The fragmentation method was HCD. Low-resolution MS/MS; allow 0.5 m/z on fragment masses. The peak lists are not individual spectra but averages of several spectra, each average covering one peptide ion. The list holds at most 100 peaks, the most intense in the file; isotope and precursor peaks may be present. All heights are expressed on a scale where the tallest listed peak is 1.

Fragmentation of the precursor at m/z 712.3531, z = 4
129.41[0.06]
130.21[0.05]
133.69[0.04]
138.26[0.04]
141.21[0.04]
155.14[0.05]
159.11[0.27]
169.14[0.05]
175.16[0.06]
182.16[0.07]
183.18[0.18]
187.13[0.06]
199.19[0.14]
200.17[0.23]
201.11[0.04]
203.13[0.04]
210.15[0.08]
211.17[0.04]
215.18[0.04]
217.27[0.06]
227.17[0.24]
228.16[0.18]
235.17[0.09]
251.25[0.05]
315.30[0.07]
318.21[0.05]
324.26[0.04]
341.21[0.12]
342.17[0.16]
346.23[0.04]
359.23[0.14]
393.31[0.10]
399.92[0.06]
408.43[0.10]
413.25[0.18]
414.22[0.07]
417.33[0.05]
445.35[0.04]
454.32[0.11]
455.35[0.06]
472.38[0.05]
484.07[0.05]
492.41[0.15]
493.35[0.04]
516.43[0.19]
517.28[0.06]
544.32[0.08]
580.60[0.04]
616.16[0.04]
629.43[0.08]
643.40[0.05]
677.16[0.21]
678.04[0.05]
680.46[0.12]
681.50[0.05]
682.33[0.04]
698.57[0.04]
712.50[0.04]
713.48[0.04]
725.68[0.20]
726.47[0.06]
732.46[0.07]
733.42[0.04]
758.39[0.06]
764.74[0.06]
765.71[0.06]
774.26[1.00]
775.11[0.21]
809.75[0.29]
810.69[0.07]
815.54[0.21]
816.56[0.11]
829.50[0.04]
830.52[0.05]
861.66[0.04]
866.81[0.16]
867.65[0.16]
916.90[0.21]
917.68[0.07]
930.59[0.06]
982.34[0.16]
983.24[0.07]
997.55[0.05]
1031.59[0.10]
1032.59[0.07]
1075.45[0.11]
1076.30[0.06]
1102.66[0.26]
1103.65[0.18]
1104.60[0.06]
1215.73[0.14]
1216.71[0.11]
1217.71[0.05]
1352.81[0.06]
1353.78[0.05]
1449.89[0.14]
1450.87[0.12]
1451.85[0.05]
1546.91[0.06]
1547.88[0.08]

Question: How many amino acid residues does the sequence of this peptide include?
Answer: 24 residues long.

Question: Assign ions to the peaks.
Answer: y1+ +R = 175.16 | y3+ +FA = 393.31 | y4+ +V = 492.41 | y5+ +H = 629.43 | y5++ = 315.30 | y6+ +W = 815.54 | y6++ = 408.43 | y7+ +D = 930.59 | y8+ +T = 1031.59 | y9+ +A = 1102.66 | y10+ +L = 1215.73 | y11+ +H = 1352.81 | y11++ = 677.16 | y12+ +P = 1449.89 | y12++ = 725.68 | y13+ +P = 1546.91 | y13++ = 774.26 | y14++ +A = 809.75 | y16++ +VD = 916.90 | y17++ +M = 982.34 | y18++ +W = 1075.45 | b3+ +QVM = 359.23 | b4+ +L = 472.38 | b6+ +PE = 698.57 | b3-H2O+ = 341.21 | b3-NH3+ = 342.17 | b4-H2O+ = 454.32 | b6-H2O+ = 680.46 | b8-H2O+ = 997.55 | a2+ = 200.17 | y8++ or y13+++ = 516.43 | imm W = 159.11 | y4+ iso1 = 493.35 | y8+ iso1 = 1032.59 | y9+ iso1 = 1103.65 | y10+ iso1 = 1216.71 | y11+ iso1 = 1353.78 | y12+ iso1 = 1450.87

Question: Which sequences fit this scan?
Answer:
1. QVMLPEWMVDAPPHLATDWHVFAR	99%

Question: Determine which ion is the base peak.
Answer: Ion y13++ is the peak at m/z 774.26: the last 13 residues (PPHLATDWHVFAR), charge 2+.

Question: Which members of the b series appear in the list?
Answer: b3, b4 and b6.

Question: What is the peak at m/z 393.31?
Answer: That peak, m/z 393.31, is y3+: the last 3 residues (FAR), charge 1+.

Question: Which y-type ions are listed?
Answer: y1, y3, y4, y5, y6, y7, y8, y9, y10, y11, y12, y13, y14, y16, y17 and y18.